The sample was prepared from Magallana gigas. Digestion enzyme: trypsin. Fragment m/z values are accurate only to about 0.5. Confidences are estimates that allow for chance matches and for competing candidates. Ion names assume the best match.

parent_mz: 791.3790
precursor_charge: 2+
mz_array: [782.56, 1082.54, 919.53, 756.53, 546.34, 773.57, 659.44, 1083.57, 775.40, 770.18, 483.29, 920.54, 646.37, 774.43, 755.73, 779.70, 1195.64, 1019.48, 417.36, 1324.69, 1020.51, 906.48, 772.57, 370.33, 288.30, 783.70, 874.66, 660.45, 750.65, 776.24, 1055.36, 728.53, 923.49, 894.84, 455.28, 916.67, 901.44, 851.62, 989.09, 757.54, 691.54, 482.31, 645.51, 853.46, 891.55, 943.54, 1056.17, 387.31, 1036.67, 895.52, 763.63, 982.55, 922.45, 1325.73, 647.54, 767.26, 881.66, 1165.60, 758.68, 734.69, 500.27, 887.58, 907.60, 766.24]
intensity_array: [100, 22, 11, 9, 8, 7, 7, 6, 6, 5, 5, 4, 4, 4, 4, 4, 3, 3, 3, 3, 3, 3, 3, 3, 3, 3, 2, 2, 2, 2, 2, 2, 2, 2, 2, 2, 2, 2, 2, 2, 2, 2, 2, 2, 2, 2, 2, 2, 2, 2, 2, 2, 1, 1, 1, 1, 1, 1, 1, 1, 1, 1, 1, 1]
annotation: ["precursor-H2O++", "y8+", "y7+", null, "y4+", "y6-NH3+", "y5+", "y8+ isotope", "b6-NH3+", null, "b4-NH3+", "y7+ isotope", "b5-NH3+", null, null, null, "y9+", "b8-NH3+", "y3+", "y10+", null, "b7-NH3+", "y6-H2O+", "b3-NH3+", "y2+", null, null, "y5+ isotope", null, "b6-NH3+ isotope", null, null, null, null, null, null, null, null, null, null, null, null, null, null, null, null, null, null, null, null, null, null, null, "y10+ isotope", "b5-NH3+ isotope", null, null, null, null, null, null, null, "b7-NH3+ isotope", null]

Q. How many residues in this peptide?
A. It contains 12 residues.

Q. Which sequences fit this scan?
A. QEEIYEMLEELR - firm, 99%

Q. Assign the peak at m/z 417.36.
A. The signal at m/z 417.36 corresponds to y3+, namely the last 3 residues (ELR), charge 1+.

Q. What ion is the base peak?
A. Peak at m/z 782.56, assigned precursor-H2O++: the whole peptide after loss of water.

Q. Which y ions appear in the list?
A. y2, y3, y4, y5, y7, y8, y9 and y10.

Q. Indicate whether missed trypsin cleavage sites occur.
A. Zero missed sites.